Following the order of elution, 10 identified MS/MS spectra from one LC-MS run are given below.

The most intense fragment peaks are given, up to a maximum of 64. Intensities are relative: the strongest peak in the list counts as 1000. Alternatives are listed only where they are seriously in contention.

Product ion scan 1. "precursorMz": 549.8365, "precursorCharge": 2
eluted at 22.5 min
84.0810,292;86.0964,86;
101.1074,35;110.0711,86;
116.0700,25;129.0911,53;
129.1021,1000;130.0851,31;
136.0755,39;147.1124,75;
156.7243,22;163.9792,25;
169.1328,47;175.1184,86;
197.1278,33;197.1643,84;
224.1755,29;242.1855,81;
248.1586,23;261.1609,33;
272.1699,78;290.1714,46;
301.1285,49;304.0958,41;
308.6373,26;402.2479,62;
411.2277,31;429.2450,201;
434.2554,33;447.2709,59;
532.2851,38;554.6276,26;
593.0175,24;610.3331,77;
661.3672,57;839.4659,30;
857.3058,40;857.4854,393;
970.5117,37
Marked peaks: 147.1124 -> y1, 248.1586 -> y2, 411.2277 -> y3, 661.3672 -> y5, 857.4854 -> y7, 429.2450 -> y7²⁺, 242.1855 -> b2, 129.1021 -> y1-H2O, 130.0851 -> y1-NH3, 839.4659 -> y7-H2O, 224.1755 -> b2-H2O, 101.1074 -> a1, 447.2709 -> internal-PVLH, 610.3331 -> internal-PVLHY, 84.0810 -> imm. K-NH3, 86.0964 -> imm. L/I, 110.0711 -> imm. H, 136.0755 -> imm. Y
Call: KIPVLHYTK [confident]
Precursor error: -1.2 ppm

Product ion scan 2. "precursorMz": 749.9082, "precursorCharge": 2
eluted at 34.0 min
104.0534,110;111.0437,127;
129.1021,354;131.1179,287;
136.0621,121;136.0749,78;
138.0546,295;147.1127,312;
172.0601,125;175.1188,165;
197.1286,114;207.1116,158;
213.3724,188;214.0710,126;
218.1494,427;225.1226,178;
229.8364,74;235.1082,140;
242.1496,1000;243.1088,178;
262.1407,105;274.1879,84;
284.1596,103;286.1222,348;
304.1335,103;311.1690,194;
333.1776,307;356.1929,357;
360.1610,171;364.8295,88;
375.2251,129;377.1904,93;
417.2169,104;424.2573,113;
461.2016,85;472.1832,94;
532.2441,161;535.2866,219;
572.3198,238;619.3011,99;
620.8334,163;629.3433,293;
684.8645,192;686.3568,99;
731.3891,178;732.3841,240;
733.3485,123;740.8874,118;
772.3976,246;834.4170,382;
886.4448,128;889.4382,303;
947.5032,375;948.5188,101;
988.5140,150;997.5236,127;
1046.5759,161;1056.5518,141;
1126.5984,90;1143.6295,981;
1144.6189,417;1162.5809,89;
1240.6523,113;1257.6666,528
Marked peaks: 147.1127 -> y1, 262.1407 -> y2, 375.2251 -> y3, 619.3011 -> y5, 834.4170 -> y7, 947.5032 -> y8, 1046.5759 -> y9, 1143.6295 -> y10, 572.3198 -> y10²⁺, 1257.6666 -> y11, 629.3433 -> y11²⁺, 242.1496 -> b2, 356.1929 -> b3, 129.1021 -> y1-H2O, 1126.5984 -> y10-NH3, 1240.6523 -> y11-NH3, 620.8334 -> y11-NH3²⁺, 684.8645 -> y12-NH3²⁺, 225.1226 -> b2-NH3, 535.2866 -> b5-NH3, 197.1286 -> internal-PV, 243.1088 -> internal-QN, 424.2573 -> internal-NPVI
Call: IQNPVISKEDLDK [confident]
Precursor error: -1.4 ppm

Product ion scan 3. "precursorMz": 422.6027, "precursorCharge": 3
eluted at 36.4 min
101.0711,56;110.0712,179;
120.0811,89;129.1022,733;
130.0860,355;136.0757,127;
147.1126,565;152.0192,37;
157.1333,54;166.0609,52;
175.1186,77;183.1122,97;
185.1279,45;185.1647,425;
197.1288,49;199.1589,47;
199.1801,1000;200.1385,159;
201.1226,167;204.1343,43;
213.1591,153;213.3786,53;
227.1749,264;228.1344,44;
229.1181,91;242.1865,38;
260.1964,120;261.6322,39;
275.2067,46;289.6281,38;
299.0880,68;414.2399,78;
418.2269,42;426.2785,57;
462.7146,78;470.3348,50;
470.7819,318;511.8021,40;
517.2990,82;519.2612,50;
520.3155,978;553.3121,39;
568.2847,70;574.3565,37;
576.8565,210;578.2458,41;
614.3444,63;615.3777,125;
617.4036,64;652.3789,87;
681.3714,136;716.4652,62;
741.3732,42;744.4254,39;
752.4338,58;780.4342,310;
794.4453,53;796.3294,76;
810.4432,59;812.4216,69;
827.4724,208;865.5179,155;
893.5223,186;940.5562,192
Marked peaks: 147.1126 -> y1, 260.1964 -> y2, 517.2990 -> y4, 614.3444 -> y5, 827.4724 -> y7, 414.2399 -> y7²⁺, 940.5562 -> y8, 470.7819 -> y8²⁺, 520.3155 -> y9²⁺, 576.8565 -> y10²⁺, 227.1749 -> b2, 129.1022 -> y1-H2O, 130.0860 -> y1-NH3, 242.1865 -> y2-H2O, 752.4338 -> y6-H2O, 810.4432 -> y7-NH3, 511.8021 -> y9-NH3²⁺, 199.1801 -> a2, 185.1647 -> internal-IV-CO, 213.1591 -> internal-IV, 426.2785 -> internal-VLGR, 101.0711 -> imm. Q
Call: IIVLGRPEQIK [confident]
Precursor error: -0.3 ppm

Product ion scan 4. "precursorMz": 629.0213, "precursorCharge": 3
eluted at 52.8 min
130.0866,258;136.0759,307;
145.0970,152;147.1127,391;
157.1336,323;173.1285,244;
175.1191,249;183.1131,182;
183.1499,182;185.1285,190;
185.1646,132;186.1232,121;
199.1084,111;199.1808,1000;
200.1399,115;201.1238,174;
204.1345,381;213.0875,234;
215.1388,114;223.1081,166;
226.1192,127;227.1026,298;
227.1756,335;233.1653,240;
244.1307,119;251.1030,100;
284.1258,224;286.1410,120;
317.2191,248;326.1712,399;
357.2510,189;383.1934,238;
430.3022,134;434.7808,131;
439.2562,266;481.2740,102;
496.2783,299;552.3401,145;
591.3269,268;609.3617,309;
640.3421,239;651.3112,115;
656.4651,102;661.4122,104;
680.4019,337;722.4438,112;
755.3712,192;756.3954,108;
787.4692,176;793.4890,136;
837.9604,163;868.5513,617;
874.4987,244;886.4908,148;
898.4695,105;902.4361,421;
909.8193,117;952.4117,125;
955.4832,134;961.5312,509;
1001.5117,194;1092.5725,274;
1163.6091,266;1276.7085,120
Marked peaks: 147.1127 -> y1, 1163.6091 -> y12, 1276.7085 -> y13, 837.9604 -> y17²⁺, 886.4908 -> y18²⁺, 591.3269 -> y18³⁺, 496.2783 -> b5, 609.3617 -> b6, 722.4438 -> b7, 130.0866 -> y1-NH3, 183.1499 -> a2
Call: IPGEVLLGMATATSKPATK [probable]
Precursor error: +1.6 ppm

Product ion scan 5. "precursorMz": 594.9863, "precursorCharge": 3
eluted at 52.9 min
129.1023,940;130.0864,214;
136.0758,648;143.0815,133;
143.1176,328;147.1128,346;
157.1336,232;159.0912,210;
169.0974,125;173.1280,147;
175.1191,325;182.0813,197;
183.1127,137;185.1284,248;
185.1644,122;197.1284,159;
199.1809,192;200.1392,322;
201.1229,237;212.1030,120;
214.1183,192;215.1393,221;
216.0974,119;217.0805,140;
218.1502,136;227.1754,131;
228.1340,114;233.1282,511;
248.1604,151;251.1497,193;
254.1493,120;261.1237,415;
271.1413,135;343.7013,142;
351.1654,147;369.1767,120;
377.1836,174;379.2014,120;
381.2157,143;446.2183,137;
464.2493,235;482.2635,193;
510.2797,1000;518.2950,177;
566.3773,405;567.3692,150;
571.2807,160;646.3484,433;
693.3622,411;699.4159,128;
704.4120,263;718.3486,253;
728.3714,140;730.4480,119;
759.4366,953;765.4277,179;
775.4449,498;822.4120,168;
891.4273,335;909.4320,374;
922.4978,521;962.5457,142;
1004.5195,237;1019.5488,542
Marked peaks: 147.1128 -> y1, 248.1604 -> y2, 379.2014 -> y3, 693.3622 -> y7, 822.4120 -> y8, 909.4320 -> y9, 251.1497 -> b2, 704.4120 -> b7, 775.4449 -> b8, 129.1023 -> y1-H2O, 130.0864 -> y1-NH3, 891.4273 -> y9-H2O, 446.2183 -> y9-H2O²⁺, 343.7013 -> b7-H2O²⁺
Call: IHPAITAAVSEVGSAMTK [confident]
Precursor error: +1.4 ppm

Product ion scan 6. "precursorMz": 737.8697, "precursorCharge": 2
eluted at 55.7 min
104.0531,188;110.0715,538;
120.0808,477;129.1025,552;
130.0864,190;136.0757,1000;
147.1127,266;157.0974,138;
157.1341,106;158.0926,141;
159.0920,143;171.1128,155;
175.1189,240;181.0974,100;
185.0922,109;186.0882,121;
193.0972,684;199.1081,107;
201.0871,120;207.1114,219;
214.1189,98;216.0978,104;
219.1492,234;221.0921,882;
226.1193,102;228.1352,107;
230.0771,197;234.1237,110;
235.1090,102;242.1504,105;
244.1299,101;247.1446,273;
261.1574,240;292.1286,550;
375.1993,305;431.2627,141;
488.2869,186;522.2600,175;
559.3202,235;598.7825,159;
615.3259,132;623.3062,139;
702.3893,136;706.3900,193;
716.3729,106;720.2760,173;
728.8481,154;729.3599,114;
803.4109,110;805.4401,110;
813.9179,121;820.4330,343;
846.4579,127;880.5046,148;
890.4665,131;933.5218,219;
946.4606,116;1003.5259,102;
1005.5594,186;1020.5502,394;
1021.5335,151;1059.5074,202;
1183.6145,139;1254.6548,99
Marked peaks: 147.1127 -> y1, 261.1574 -> y2, 375.1993 -> y3, 488.2869 -> y4, 559.3202 -> y5, 706.3900 -> y6, 820.4330 -> y7, 933.5218 -> y8, 1020.5502 -> y9, 1183.6145 -> y10, 1254.6548 -> y11, 221.0921 -> b2, 292.1286 -> b3, 129.1025 -> y1-H2O, 130.0864 -> y1-NH3, 244.1299 -> y2-NH3, 803.4109 -> y7-NH3, 1003.5259 -> y9-NH3, 193.0972 -> a2, 729.3599 -> precursor-NH3²⁺, 207.1114 -> internal-YA-CO, 228.1352 -> internal-IN, 235.1090 -> internal-YA, 120.0808 -> imm. F, 136.0757 -> imm. Y
Call: GYAYSINFALNNK [confident]
Precursor error: -0.3 ppm

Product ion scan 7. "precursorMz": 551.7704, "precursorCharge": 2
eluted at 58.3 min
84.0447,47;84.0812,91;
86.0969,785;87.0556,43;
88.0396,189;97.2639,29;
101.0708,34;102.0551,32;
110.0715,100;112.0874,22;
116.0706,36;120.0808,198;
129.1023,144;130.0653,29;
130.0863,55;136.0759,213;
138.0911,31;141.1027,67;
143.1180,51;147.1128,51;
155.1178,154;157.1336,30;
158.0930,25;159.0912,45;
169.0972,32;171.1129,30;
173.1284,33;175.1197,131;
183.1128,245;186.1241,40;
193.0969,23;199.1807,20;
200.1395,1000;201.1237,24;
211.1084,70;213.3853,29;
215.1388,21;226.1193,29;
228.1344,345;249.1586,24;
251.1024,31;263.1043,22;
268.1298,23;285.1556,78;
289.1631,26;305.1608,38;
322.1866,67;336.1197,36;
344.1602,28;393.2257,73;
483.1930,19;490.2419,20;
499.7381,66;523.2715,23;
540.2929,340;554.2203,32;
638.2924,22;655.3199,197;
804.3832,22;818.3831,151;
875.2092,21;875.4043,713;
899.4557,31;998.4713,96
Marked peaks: 175.1197 -> y1, 322.1866 -> y2, 393.2257 -> y3, 540.2929 -> y4, 655.3199 -> y5, 818.3831 -> y6, 875.4043 -> y7, 228.1344 -> b2, 285.1556 -> b3, 158.0930 -> y1-NH3, 305.1608 -> y2-NH3, 523.2715 -> y4-NH3, 638.2924 -> y5-NH3, 211.1084 -> b2-NH3, 268.1298 -> b3-NH3, 87.0556 -> a1, 200.1395 -> a2, 143.1180 -> internal-LG-CO, 171.1129 -> internal-LG, 263.1043 -> internal-DF, 336.1197 -> internal-GYD, 86.0969 -> imm. L/I, 88.0396 -> imm. D, 112.0874 -> imm. R-NH3, 120.0808 -> imm. F, 136.0759 -> imm. Y
Call: NLGYDFAFR [confident]
Precursor error: +1.7 ppm

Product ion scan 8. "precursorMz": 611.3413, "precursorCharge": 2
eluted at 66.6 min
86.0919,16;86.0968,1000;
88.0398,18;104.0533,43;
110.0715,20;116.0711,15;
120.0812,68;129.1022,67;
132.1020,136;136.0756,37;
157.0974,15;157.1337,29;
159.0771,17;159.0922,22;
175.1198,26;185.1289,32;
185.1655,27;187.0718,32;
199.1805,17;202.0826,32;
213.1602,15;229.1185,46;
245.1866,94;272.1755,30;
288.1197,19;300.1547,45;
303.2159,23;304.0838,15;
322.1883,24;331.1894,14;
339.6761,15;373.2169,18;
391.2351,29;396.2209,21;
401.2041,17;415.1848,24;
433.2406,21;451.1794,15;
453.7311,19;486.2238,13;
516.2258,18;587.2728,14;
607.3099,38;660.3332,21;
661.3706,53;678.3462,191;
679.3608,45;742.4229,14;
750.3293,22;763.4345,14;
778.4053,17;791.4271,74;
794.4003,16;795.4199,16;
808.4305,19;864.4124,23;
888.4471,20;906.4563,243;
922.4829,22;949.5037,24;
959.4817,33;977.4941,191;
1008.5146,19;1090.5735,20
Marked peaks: 132.1020 -> y1, 245.1866 -> y2, 391.2351 -> b3, 607.3099 -> b5, 678.3462 -> b6, 339.6761 -> b6²⁺, 791.4271 -> b7, 396.2209 -> b7²⁺, 906.4563 -> b8, 453.7311 -> b8²⁺, 977.4941 -> b9, 1090.5735 -> b10, 660.3332 -> b6-H2O, 888.4471 -> b8-H2O, 959.4817 -> b9-H2O, 763.4345 -> a7, 949.5037 -> a9, 157.1337 -> internal-AI-CO, 159.0771 -> internal-DA-CO, 185.1289 -> internal-AI, 187.0718 -> internal-DA, 229.1185 -> internal-ID, 288.1197 -> internal-TDA, 300.1547 -> internal-DAI, 401.2041 -> internal-TDAI, 415.1848 -> internal-DAID, 451.1794 -> internal-YTDA, 86.0968 -> imm. L/I, 88.0398 -> imm. D, 136.0756 -> imm. Y
Call: KVYTDAIDALL [confident]
Precursor error: +2.3 ppm

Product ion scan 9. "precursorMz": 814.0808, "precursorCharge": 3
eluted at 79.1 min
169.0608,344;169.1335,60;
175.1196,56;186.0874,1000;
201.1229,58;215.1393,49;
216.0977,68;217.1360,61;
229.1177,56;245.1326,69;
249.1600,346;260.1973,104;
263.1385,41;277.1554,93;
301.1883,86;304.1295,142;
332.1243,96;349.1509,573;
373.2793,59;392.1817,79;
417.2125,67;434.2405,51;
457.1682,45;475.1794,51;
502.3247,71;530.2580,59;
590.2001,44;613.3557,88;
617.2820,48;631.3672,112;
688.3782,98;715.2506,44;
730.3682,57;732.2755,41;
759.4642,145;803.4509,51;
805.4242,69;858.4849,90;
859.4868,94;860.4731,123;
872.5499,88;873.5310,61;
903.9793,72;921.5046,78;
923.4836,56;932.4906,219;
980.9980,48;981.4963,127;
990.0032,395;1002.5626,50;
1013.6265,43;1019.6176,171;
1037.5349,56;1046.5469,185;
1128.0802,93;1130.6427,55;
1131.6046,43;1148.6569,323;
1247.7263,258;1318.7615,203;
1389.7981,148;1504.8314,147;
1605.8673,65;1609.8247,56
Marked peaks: 260.1973 -> y2, 373.2793 -> y3, 502.3247 -> y4, 631.3672 -> y5, 759.4642 -> y6, 872.5499 -> y7, 1019.6176 -> y8, 1148.6569 -> y9, 1247.7263 -> y10, 1318.7615 -> y11, 1389.7981 -> y12, 1504.8314 -> y13, 1605.8673 -> y14, 803.4509 -> y14²⁺, 860.4731 -> y15²⁺, 903.9793 -> y16²⁺, 932.4906 -> y17²⁺, 990.0032 -> y18²⁺, 1046.5469 -> y19²⁺, 1128.0802 -> y20²⁺, 186.0874 -> b2, 349.1509 -> b3, 613.3557 -> y5-H2O, 1130.6427 -> y9-H2O, 923.4836 -> y17-H2O²⁺, 980.9980 -> y18-H2O²⁺, 981.4963 -> y18-NH3²⁺, 1037.5349 -> y19-H2O²⁺, 169.0608 -> b2-NH3, 332.1243 -> b3-NH3, 201.1229 -> internal-ID-CO, 216.0977 -> internal-NT, 229.1177 -> internal-ID, 249.1600 -> internal-YI-CO, 277.1554 -> internal-YI, 392.1817 -> internal-YID
Call: GQYIDGSNTDAAVEFIKEELLK [confident]
Precursor error: +1.5 ppm

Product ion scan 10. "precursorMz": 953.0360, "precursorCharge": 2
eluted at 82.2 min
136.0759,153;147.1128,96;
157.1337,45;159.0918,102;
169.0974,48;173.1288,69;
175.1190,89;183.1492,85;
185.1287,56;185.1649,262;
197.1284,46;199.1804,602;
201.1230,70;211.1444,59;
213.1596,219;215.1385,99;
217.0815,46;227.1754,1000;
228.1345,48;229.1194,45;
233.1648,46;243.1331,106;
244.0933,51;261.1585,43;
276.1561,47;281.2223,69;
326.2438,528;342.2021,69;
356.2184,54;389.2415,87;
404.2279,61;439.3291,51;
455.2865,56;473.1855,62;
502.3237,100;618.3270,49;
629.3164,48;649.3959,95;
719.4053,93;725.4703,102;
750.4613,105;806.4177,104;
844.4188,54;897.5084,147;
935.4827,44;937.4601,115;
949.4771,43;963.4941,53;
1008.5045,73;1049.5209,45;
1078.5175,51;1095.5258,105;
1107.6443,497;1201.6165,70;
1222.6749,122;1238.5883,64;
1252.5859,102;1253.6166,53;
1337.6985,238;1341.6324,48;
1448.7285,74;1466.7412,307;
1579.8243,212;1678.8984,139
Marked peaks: 147.1128 -> y1, 276.1561 -> y2, 389.2415 -> y3, 502.3237 -> y4, 649.3959 -> y5, 897.5084 -> y7, 1107.6443 -> y9, 1222.6749 -> y10, 1337.6985 -> y11, 1466.7412 -> y12, 1579.8243 -> y13, 1678.8984 -> y14, 227.1754 -> b2, 326.2438 -> b3, 439.3291 -> b4, 1448.7285 -> y12-H2O, 199.1804 -> a2, 183.1492 -> internal-PI-CO, 185.1649 -> internal-IV-CO, 211.1444 -> internal-PI, 213.1596 -> internal-IV, 215.1385 -> internal-IE-CO, 233.1648 -> internal-IF-CO, 243.1331 -> internal-IE, 261.1585 -> internal-IF, 342.2021 -> internal-VIE, 356.2184 -> internal-LLE, 455.2865 -> internal-IVIE, 473.1855 -> internal-IEDD
Call: IIVIEDDPIFTFLLEK [confident]
Precursor error: +1.5 ppm

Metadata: The sample derives from Maribacter sp. MAR_2009_72. Sample conditions: strain: MAR_2009_72 (DSM 29384); material: cells; medium: HaHa_100V with 0.3 g/L casamino acids; treatment: galactose; dose: 2 g/L; time: harvest at OD600 0.25. The proteins had been digested by trypsin. How were the spectra acquired? On Q Exactive HF, using HCD.